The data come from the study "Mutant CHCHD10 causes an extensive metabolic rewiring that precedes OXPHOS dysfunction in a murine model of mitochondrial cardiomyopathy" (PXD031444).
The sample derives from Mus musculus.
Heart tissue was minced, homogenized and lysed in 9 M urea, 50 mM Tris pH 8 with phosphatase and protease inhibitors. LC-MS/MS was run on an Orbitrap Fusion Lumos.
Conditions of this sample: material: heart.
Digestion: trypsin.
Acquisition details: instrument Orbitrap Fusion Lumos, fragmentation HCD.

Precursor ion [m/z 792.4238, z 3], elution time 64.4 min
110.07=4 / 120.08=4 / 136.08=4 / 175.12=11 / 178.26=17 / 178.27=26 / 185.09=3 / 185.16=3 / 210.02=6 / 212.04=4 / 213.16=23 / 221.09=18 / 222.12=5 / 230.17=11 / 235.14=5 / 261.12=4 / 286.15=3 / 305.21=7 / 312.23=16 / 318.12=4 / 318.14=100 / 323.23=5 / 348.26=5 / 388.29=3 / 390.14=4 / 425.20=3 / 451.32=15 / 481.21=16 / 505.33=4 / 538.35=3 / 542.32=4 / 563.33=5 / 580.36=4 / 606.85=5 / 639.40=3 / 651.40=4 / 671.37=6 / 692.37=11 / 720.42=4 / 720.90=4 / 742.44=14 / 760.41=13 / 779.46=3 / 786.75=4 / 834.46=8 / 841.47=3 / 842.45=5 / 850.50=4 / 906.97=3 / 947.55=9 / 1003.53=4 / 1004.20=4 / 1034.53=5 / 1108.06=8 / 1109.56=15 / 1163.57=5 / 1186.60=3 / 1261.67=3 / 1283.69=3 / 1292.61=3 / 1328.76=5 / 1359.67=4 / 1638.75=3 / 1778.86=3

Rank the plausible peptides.
(tmtpro)-K(tmtpro)SQMEEVQDELFQR
Confidence: very strong, 99%

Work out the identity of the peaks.
175.12 → y1
563.33 → y4
692.37 → y5
1034.53 → y8
1163.57 → y9
1292.61 → y10
1638.75 → y13
542.32 → b4²⁺
606.85 → b5²⁺
671.37 → b6²⁺
720.90 → b7²⁺
842.45 → b9²⁺
906.97 → b10²⁺
286.15 → y2-NH3
786.75 → prec-NH3³⁺
120.08 → imm(F)
305.21 → tag ion

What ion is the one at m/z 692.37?
m/z 692.37 is identified as y5, representing the last 5 residues (ELFQR), charge 1+.